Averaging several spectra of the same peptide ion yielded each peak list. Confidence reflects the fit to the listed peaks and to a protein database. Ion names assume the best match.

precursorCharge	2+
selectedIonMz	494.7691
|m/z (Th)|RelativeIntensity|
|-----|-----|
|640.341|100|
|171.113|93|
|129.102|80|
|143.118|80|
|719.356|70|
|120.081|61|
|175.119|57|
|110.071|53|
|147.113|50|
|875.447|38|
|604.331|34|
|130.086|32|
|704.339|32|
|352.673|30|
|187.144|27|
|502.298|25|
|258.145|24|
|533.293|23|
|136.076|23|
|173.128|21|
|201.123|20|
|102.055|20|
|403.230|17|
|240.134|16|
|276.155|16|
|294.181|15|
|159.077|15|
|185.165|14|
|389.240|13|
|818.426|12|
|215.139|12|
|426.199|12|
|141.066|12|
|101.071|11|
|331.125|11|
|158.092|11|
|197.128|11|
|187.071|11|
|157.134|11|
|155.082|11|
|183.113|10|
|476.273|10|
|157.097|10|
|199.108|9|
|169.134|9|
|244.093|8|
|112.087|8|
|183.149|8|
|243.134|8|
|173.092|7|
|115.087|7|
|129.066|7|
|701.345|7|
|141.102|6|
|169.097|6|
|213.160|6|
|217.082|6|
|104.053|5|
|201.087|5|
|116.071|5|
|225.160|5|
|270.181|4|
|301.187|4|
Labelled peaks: y1 147.113, y2 276.155, y3 389.240, y4 476.273, y5 533.293, y6 604.331, y7 719.356, y8 818.426, y9 875.447, b2 171.113, b3 270.181, y1-H2O 129.102, y1-NH3 130.086, y2-H2O 258.145, y7-H2O 701.345, a2 143.118, internal N(deam)AG 244.093, internal N(deam)AGS 331.125, imm E 102.055
Candidate: IGVN(deam)AGSLEK
Match confidence: 0.99
Not ruled out: none
PTMs: deamidation on N4 | Elemental formula: C42H73N11O16 | Monoisotopic mass: 987.5237 Da | Share of listed intensity explained: 45% | Backbone bonds with an ion: 9 of 9 | Organism: Escherichia coli | Order taken from the database: none

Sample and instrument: Species sampled: Escherichia coli. These are HCD spectra.